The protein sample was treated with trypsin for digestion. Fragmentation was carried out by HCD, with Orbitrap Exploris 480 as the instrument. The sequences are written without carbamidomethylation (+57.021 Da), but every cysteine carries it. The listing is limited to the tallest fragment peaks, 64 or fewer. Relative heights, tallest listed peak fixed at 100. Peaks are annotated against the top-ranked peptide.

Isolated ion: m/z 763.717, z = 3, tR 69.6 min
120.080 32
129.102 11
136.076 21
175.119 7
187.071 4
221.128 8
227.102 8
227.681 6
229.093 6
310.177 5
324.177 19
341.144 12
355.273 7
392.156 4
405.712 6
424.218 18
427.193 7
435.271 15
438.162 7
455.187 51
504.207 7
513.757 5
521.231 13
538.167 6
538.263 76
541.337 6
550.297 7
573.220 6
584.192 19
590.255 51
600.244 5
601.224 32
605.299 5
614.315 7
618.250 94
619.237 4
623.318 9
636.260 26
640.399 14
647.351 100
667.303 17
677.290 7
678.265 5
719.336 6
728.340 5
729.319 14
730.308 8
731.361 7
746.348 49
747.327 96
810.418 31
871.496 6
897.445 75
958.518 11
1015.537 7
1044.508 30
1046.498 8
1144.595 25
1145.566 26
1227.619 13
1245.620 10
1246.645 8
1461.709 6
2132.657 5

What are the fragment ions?
175.119 y1 +R, 435.271 y3 +FL, 550.297 y4 +D, 647.351 y5 +P, 324.177 y5^2, 810.418 y6 +Y, 405.712 y6^2, 897.445 y7 +S, 1044.508 y8 +F, 1145.566 y9 +T, 355.273 b3 +KLI, 541.337 b5 +GE, 640.399 b6 +V, 871.496 b9 +SSG, 958.518 b10 +S, 1015.537 b11 +G, 1144.595 b12 +E, 1245.620 b13 +T, 623.318 b13^2, 513.757 y8-H2O^2, 1227.619 b13-H2O, 614.315 b13-H2O^2, 1461.709 b15-H2O, 731.361 b15-H2O^2, 187.071 int. GE, 120.080 immonium F, 136.076 immonium Y

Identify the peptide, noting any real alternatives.
KLIGEVSSGSGETFSYPDFLR (prob. 99%)

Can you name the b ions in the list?
b3, b5, b6, b9, b10, b11, b12 and b13.

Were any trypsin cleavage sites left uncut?
Missed sites: 1, after K1.

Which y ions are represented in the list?
y1, y3, y4, y5, y6, y7, y8 and y9.

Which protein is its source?
Allograft inflammatory factor 1 (AIF1, P55008), residues 88 to 108.